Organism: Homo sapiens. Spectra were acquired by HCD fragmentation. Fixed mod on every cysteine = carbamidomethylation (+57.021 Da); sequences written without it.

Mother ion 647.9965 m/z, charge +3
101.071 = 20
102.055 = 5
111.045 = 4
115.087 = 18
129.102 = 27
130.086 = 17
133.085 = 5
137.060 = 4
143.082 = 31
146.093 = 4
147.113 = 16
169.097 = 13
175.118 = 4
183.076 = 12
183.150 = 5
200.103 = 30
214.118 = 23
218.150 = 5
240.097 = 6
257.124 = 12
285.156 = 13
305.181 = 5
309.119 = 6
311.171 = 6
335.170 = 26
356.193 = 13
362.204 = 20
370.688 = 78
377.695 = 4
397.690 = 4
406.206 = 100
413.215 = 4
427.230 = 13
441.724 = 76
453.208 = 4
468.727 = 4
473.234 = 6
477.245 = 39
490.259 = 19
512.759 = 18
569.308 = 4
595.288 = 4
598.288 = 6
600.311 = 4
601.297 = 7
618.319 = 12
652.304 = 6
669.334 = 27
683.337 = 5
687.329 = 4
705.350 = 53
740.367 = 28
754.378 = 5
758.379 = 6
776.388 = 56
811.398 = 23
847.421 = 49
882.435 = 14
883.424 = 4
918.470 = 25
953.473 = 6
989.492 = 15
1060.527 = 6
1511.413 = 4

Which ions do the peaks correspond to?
[(776.388, "y8"), (705.350, "y7"), (847.421, "y9"), (143.082, "AA internal"), (200.103, "b2"), (740.367, "b8"), (669.334, "b7"), (129.102, "y1-H2O"), (918.470, "y10"), (214.118, "AAA internal"), (811.398, "b9"), (362.204, "y4"), (101.071, "imm(Q)"), (490.259, "y5"), (115.087, "AA-CO internal"), (130.086, "y1-NH3"), (147.113, "y1"), (989.492, "y11"), (882.435, "b10"), (285.156, "AAAA internal"), (257.124, "QQ internal"), (183.076, "b2-NH3"), (618.319, "y6"), (601.297, "y6-NH3"), (953.473, "b11"), (758.379, "y8-H2O"), (473.234, "y5-NH3"), (598.288, "b6"), (1060.527, "y12"), (652.304, "b7-NH3"), (218.150, "y2"), (305.181, "y3"), (687.329, "y7-H2O"), (600.311, "y6-H2O")]

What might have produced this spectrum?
{"AQQQAAAAAAAAAAASQQGSAK": 0.99}